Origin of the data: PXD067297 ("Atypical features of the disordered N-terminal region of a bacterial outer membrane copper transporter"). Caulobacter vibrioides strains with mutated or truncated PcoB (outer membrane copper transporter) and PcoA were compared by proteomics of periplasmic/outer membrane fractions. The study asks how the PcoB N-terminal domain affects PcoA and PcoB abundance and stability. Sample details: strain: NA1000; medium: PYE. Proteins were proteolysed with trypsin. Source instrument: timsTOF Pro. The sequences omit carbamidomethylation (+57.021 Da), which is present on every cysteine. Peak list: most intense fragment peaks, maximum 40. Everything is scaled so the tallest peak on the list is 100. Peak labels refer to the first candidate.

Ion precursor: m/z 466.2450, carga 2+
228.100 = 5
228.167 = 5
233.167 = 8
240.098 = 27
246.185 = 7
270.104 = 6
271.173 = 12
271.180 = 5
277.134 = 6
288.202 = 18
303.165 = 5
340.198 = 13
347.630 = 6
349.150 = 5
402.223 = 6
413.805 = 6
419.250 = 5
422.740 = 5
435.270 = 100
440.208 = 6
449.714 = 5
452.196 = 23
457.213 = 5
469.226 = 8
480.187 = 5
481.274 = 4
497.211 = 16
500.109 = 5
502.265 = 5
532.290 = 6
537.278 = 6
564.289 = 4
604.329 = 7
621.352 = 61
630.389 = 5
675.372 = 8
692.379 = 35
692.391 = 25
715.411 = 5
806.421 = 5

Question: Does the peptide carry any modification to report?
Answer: Yes, cyclisation to pyroglutamate on the N-terminus.

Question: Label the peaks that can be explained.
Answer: 435.27: y3, 621.35: y4, 240.10: b2, 692.39: y5, 288.20: y2, 497.21: b4, 675.37: y5-NH3, 604.33: y4-NH3, 271.18: y2-NH3, 480.19: b4-NH3

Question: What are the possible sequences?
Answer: (pyro)-QQAWFLR - 98%

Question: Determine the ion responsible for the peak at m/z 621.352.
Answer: The peak at m/z 621.352 comes from y4, that is, the last 4 residues (WFLR), charge 1+.